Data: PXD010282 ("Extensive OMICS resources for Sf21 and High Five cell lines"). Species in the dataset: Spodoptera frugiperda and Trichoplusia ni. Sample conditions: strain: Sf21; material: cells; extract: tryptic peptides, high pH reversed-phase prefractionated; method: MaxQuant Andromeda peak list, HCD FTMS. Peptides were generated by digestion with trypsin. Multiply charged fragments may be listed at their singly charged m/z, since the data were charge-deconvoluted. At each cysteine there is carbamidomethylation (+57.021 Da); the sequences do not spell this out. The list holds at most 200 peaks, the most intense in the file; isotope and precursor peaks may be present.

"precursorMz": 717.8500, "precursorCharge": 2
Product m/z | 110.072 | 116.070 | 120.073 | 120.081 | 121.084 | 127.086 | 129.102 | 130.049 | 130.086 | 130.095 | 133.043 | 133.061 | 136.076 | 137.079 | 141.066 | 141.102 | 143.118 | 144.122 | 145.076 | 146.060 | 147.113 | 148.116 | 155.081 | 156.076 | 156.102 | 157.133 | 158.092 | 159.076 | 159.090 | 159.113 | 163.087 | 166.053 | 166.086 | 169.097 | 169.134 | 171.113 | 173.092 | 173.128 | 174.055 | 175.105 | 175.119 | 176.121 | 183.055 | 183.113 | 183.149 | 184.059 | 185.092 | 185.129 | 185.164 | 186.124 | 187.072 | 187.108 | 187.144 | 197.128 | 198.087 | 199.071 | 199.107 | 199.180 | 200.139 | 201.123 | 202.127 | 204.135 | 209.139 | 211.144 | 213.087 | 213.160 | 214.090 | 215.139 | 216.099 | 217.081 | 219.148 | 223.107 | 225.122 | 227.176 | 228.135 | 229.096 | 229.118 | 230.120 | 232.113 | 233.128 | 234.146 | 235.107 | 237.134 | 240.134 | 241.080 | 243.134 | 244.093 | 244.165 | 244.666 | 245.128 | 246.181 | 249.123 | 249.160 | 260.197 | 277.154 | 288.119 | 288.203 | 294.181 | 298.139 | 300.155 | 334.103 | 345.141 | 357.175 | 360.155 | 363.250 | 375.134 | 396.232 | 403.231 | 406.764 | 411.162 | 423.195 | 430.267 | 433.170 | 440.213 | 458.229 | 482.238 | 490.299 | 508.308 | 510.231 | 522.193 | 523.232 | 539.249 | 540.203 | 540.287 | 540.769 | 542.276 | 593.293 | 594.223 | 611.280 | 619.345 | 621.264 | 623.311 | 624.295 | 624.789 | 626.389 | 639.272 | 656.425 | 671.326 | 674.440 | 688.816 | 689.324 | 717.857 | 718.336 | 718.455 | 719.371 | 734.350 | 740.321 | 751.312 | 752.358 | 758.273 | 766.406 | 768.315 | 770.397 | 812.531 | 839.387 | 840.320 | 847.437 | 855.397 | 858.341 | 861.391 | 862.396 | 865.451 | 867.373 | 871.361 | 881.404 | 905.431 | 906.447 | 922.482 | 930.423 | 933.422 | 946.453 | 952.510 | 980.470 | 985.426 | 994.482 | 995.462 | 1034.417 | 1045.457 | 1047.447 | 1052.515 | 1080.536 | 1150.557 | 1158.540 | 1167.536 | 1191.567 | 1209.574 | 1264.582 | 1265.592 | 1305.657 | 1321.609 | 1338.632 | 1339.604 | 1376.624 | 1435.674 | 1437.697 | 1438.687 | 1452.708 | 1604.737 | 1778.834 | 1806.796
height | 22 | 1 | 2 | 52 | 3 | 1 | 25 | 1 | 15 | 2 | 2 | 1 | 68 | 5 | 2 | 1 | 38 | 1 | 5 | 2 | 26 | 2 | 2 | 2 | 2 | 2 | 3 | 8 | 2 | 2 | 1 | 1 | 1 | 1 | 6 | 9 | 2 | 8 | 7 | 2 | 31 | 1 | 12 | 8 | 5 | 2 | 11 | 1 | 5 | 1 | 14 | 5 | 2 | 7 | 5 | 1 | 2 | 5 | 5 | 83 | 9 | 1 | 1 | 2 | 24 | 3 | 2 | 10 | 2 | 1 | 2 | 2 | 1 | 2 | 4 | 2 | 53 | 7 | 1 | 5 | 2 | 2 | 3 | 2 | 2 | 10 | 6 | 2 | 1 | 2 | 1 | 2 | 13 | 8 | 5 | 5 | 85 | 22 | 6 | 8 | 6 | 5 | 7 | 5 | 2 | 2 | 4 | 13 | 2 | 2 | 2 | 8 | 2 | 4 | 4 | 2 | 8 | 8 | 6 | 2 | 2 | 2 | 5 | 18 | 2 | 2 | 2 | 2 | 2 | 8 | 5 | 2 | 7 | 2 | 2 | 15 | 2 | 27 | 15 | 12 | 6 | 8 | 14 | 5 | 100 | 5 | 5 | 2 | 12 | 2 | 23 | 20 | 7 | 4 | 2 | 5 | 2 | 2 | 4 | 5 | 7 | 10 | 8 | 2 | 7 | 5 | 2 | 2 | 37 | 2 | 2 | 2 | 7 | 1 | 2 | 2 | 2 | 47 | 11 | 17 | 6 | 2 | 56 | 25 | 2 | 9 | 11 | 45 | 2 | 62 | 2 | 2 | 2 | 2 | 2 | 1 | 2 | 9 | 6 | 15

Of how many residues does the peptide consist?
11 residues in total.

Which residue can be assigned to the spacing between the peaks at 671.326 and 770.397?
The two peaks differ by 99.071; this matches valine (V), residue mass 99.068.

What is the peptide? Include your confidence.
LYLDCVMHDLR 0.99

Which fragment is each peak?
288.20 [y2]; 136.08 [immonium Y]; 1321.61 [y10]; 1158.54 [y9]; 1045.46 [y8]; 930.42 [y7]; 175.12 [y1]; 671.33 [y5]; 110.07 [immonium H]; 540.29 [y4]; 249.16 [a2]; 403.23 [y3]; 770.40 [y6]; 277.15 [b2]; 137.08 [immonium Y isotope]; 158.09 [y1-NH3]; 523.23 [y8 2+]; 133.04 [immonium C(cam)]; 375.13 [int DCV]; 176.12 [y1 isotope]

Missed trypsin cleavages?
Zero.